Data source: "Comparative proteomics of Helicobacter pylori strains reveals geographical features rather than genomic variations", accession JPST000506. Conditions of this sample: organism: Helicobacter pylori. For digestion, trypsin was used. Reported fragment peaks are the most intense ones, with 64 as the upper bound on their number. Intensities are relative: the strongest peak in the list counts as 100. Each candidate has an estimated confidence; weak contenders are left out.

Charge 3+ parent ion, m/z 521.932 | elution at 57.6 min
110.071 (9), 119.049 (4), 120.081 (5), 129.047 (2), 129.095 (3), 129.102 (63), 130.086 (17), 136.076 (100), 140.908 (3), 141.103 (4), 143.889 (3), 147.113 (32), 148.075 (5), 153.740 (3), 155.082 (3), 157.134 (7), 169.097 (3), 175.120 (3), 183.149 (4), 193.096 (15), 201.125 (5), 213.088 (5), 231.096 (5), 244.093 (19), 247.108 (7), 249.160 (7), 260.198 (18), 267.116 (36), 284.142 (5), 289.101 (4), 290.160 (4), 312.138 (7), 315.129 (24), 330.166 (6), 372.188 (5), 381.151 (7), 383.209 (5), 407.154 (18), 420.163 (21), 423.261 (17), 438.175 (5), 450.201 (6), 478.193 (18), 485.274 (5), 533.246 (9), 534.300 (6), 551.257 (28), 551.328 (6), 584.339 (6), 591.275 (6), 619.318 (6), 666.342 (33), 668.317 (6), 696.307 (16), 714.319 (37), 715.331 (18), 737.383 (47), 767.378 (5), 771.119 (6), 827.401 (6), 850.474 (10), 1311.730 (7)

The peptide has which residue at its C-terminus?
K (lysine).

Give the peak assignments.
imm H (110.07) | y1-H2O (129.10) | y1-NH3 (130.09) | imm Y (136.08) | y1 (147.11) | b2 (244.09) | y2 (260.20) | internal ADQ (315.13) | b3 (381.15) | internal DQY (407.15) | b4-H2O (420.16) | y3 (423.26) | b4 (438.18) | internal ADQY (478.19) | b5-H2O (533.25) | y4-NH3 (534.30) | b5 (551.26) | y4 (551.33) | y5 (666.34) | b6-H2O (696.31) | b6 (714.32) | y6 (737.38) | b7 (827.40) | y7 (850.47)

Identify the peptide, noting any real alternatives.
ENHGLYLADQYIK
Confidence: secure, 99%

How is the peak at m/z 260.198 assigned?
It is y2 at m/z 260.198: the last 2 residues (IK), charge 1+.